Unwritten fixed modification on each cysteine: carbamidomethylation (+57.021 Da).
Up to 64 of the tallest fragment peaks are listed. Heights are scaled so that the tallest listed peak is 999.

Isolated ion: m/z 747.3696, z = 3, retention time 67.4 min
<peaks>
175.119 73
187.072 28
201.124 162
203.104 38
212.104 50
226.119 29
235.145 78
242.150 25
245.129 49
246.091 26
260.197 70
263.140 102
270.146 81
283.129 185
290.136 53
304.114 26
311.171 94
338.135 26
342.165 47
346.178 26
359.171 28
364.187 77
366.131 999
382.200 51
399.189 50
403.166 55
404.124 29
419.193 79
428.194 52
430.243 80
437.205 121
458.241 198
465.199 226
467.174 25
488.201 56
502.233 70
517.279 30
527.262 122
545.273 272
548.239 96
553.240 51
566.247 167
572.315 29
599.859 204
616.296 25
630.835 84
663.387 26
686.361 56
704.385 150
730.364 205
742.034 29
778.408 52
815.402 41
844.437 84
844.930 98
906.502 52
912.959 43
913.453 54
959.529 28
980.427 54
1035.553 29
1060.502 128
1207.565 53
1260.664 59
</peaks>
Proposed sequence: DATQHGPICPQEKDEVFIR
Assignment confidence: 0.90
Close rivals: nothing close
Calculated mass: 2239.0692 Da | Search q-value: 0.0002 | Protein match: Carboxylesterase type B domain-containing protein (NEMVEDRAFT_v1g119959, A7SIV4) | Position in protein: 58-76
Peak annotations: 175.119 (y1), 663.387 (y5), 778.408 (y6), 906.502 (y7), 1035.553 (y8), 1260.664 (y10), 630.835 (y10++), 844.437 (y14++), 912.959 (y15++), 187.072 (b2), 553.240 (b5), 980.427 (b9), 913.453 (y15++ isotope)

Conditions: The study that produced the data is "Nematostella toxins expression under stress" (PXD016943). The sample derives from Nematostella vectensis. The sample: material: whole polyps (3 females pooled); strain: North Carolina population; treatment: control (20 °C, normal conditions). Protease used: trypsin. Measured on Q Exactive (HCD).